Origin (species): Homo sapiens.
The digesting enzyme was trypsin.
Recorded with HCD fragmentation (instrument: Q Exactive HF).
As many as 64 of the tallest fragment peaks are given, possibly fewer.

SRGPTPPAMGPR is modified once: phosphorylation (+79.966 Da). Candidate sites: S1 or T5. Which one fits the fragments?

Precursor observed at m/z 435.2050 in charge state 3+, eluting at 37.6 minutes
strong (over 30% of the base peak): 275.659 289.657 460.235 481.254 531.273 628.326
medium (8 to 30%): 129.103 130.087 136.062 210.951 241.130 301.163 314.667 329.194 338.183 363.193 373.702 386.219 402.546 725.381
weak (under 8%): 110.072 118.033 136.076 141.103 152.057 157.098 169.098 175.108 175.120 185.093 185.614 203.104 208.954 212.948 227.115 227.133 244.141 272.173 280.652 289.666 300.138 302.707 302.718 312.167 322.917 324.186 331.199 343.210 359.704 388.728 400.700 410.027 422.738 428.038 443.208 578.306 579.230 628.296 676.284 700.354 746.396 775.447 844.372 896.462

Ion evidence (b(2) at 244.141 and b(3) at 301.163) fits T5, not S1. T5 bears the modification, and the peptide is SRGPT(ph)PPAMGPR.

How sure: very high, 98%
Ion assignments: 141.10 [int. PA-CO] | 169.10 [int. PA] | 175.12 [y(1)] | 227.12 [b(2)-NH3] | 241.13 [b(5)-H3PO4^2] | 244.14 [b(2)] | 272.17 [y(2)] | 289.66 [b(6)-H3PO4^2] | 300.14 [int. PAM] | 301.16 [b(3)] | 312.17 [y(3)-NH3] | 314.67 [y(6)^2] | 329.19 [y(3)] | 338.18 [b(7)-H3PO4^2] | 363.19 [y(7)^2] | 373.70 [b(8)-H3PO4^2] | 402.55 [prec-H3PO4^3] | 443.21 [y(4)-NH3] | 460.24 [y(4)] | 481.25 [b(5)-H3PO4] | 531.27 [y(5)] | 578.31 [b(6)-H3PO4] | 579.23 [b(5)] | 628.33 [y(6)] | 676.28 [b(6)] | 725.38 [y(7)] | 746.40 [b(8)-H3PO4] | 844.37 [b(8)]